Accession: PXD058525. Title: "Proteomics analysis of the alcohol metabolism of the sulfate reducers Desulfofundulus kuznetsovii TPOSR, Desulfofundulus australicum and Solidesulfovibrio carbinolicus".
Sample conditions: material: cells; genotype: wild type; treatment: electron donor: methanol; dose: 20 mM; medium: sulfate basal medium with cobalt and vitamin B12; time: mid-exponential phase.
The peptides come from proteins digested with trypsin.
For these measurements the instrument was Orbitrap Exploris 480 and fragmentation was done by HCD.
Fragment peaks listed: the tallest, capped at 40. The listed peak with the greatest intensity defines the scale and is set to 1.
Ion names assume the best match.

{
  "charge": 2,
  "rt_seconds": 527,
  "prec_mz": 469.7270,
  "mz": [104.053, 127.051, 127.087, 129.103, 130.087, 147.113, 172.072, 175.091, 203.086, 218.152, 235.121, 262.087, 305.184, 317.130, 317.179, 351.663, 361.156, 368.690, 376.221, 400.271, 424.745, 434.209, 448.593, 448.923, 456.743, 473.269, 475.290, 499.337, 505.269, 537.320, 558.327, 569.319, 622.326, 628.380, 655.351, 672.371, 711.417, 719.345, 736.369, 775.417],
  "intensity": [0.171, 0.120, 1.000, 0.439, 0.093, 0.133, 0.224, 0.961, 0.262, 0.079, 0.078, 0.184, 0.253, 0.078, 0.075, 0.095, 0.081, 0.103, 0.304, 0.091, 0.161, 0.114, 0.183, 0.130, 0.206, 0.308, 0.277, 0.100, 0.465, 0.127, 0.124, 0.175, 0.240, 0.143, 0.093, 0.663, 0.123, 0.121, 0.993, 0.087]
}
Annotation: 147.113 -> y1, 218.152 -> y2, 305.184 -> y3, 376.221 -> y4, 475.290 -> y5, 622.326 -> y6, 736.369 -> y7, 368.690 -> y7²⁺, 434.209 -> y8²⁺, 203.086 -> b2, 317.130 -> b3, 129.103 -> y1-H2O, 130.087 -> y1-NH3, 558.327 -> y6-CH4SO, 672.371 -> y7-CH4SO, 719.345 -> y7-NH3, 175.091 -> a2, 262.087 -> internal NM(+15.99), 361.156 -> internal NM(+15.99)V, 104.053 -> immonium M
Candidate sequences:
  AMNM(+15.99)VASAK | firm, 99%
Modifications: oxidation on M4
Molecular formula: C37H67N11O13S2
Theoretical neutral mass: 937.4361 Da
Error: +3.5 ppm
Explained intensity: 59%
Bonds covered: 8 of 8
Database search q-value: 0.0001
Source protein: ATP synthase gamma chain (atpG, A0A4P6HS73)